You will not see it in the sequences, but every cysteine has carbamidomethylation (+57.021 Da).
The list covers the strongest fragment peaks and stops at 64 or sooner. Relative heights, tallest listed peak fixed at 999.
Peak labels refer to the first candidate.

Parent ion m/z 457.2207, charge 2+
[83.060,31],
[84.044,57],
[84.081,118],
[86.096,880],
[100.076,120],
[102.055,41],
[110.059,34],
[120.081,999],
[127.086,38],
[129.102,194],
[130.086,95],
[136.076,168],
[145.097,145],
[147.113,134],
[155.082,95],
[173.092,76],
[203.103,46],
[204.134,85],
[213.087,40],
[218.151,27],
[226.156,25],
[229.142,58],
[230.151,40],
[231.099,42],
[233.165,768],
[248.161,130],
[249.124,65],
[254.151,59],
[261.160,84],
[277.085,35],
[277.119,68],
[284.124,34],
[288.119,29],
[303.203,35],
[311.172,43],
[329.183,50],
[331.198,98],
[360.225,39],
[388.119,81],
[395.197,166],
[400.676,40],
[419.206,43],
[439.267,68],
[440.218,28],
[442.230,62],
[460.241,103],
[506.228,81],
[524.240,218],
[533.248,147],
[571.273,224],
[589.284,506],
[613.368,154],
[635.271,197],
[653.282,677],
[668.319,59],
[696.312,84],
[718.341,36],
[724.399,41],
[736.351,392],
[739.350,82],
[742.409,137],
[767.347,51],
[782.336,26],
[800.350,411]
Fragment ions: 84.044 [immonium E-H2O], 84.081 [immonium K-NH3], 86.096 [immonium L/I], 102.055 [immonium E], 120.081 [immonium F], 129.102 [y1-H2O], 130.086 [y1-NH3], 147.113 [y1], 230.151 [y2-H2O], 233.165 [a2], 248.161 [y2], 249.124 [int(FE-CO)], 261.160 [b2], 277.085 [int(EM[Oxidation])], 277.119 [int(FE)], 331.198 [y3-CH4SO], 395.197 [y3], 400.676 [y6²⁺], 460.241 [y4-CH4SO], 506.228 [y4-H2O], 524.240 [y4], 589.284 [y5-CH4SO], 635.271 [y5-H2O], 653.282 [y5], 736.351 [y6-CH4SO], 782.336 [y6-H2O], 800.350 [y6]
First choice: LFEEM[Oxidation]TK (99%)
Mods: oxidation on M5
Molecular formula: C40H64N8O14S
Calculated monoisotopic mass: 912.4263 Da
Precursor mass error: +0.6 ppm
Share of listed intensity explained: 72%
Bonds covered: 6 of 6
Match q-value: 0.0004
Order not shown by the fragments: none
Further peaks fit a co-eluting peptide: ATEGVPGVGK (2+, m/z 457.75): 173.092 [b2], 204.134 [y2], 303.203 [y3], 360.225 [y4], 613.368 [y7], 742.409 [y8]

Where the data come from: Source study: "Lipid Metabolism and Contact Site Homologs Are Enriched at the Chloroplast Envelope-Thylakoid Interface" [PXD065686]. The sample is from Lathyrus oleraceus. The sample: material: chloroplast membrane fraction; extract: sucrose gradient membrane fraction, in-gel tryptic digest. Enzymatic digestion was performed using trypsin. Analysis was carried out on Orbitrap Eclipse.